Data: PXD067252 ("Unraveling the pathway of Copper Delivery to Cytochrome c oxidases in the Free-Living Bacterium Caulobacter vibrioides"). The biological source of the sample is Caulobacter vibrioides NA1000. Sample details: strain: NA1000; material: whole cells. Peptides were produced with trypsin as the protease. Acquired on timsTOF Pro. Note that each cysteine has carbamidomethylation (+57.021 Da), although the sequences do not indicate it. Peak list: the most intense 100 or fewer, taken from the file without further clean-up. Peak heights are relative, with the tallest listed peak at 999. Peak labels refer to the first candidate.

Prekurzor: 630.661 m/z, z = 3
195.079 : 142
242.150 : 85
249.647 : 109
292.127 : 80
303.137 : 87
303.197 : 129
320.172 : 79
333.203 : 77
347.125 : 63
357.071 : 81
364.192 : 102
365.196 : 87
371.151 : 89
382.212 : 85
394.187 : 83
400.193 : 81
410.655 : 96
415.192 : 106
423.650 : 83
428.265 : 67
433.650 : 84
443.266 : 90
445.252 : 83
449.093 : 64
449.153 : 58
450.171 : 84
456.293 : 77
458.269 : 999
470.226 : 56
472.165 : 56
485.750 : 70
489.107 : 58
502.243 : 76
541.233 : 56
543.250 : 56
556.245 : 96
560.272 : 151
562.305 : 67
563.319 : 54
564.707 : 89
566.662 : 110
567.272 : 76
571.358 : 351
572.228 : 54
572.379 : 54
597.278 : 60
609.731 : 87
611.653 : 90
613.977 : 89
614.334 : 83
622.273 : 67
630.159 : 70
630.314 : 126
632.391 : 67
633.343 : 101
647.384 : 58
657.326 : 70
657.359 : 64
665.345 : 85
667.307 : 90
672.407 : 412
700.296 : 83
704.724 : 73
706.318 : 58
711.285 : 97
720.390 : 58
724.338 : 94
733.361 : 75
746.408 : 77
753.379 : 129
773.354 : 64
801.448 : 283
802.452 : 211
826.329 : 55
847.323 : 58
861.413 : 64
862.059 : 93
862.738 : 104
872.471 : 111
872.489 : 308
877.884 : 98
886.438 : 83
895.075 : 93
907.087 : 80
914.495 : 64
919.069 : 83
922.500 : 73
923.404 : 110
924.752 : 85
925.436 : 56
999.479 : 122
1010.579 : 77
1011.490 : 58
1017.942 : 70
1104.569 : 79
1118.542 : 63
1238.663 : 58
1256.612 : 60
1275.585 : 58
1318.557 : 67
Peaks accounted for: {"458.27": "y4", "571.36": "y5", "672.41": "y6", "801.45": "y7", "872.49": "y8", "292.13": "b2", "1104.57": "y10-H2O", "802.45": "y7 isotope"}
Top candidate: YQTVYISYAETISVPR
Match confidence: probable, 90%
PTMs: none; Elemental formula: C87H132N20O27; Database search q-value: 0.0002; Protein: TonB-dependent receptor (CCNA_00210, A0A0H3C4Q2); Protein positions: 565-580; Protein's organism: Caulobacter vibrioides; Observed mass: 1888.961 Da